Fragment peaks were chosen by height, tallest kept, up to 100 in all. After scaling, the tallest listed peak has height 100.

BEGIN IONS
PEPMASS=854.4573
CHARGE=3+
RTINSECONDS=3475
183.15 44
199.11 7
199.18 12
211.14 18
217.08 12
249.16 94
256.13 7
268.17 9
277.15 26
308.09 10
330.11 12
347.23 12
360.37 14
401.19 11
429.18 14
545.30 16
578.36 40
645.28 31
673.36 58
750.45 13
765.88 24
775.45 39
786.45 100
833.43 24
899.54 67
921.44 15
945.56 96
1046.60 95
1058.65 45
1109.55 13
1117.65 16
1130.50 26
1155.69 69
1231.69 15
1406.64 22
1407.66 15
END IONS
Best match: YIDTNGKEPTTGEPLGLSDLITVK [90%]
Mods: none
Monoisotopic mass: 2560.3272 Da
Error: +8.9 ppm
Bonds covered: 7 of 23
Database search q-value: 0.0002
Protein: Pre-mRNA-processing factor 19 (prp19, Q7KWK5)
Species: Dictyostelium discoideum
Measured neutral mass: 2560.350 Da
Residues whose order the peaks leave open: Y1-I2, D3-E8, P9-E13, G16-L17, S18-I21, T22-K24
Interpreted peaks:
int(PL-CO)	183.15
int(PT)	199.11
int(PL)	211.14
int(DT)	217.08
a2	249.16
int(PLG)	268.17
b2	277.15
y3	347.23
y11++	578.36
y7	775.45
b8	921.44
y9	945.56
y10	1058.65
y11	1155.69
b13	1406.64

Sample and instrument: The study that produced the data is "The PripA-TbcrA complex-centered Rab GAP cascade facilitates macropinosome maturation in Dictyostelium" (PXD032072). Sample source (organism): Dictyostelium discoideum. The peptides result from digestion with trypsin. The instrument in this experiment was Q Exactive; ions were fragmented by HCD.